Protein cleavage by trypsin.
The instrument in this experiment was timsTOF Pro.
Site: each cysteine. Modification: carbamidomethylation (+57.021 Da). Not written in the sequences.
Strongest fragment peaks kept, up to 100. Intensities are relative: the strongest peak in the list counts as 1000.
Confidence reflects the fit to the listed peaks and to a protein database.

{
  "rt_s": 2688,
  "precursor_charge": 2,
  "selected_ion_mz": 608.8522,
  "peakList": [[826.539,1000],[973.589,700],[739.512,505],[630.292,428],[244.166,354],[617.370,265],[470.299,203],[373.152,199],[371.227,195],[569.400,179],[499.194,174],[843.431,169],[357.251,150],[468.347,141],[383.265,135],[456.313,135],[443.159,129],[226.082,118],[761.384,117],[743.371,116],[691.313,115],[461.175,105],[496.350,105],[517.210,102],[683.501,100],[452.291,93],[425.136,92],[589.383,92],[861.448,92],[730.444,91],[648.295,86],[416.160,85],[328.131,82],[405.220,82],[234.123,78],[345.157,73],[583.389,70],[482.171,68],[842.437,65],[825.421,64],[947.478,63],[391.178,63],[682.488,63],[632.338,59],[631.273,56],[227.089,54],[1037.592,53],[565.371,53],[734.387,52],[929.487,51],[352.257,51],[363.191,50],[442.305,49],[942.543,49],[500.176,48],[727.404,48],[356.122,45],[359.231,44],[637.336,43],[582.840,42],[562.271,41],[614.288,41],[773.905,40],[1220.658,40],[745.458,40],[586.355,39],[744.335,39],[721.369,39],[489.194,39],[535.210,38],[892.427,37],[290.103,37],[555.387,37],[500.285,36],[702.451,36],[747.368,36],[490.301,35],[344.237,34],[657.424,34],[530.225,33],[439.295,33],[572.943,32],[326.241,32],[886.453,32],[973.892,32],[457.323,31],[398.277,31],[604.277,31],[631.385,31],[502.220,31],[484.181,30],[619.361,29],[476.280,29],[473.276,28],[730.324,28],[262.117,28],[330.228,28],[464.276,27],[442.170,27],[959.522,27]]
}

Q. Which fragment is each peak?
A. 226.082 [b2-H2O+] | 234.123 [int(NF-CO)] | 244.166 [y2+] | 262.117 [int(NF)] | 326.241 [int(LIV)] | 357.251 [y3+] | 371.227 [int(SGLI)] | 373.152 [b3-H2O+] | 383.265 [int(GLIV)] | 439.295 [y4-NH3+] | 456.313 [y4+] | 461.175 [b4-NH3+] | 517.210 [b5-H2O+] | 535.210 [b5+] | 569.400 [y5+] | 630.292 [b6-H2O+] | 631.273 [b6-NH3+] | 648.295 [b6+] | 682.488 [y6+] | 739.512 [y7+] | 743.371 [b7-H2O+] | 761.384 [b7+] | 826.539 [y8+] | 842.437 [b8-H2O+] | 843.431 [b8-NH3+] | 973.589 [y9+]

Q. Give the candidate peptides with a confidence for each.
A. ENFSGLIVIPK (prob. 0.99)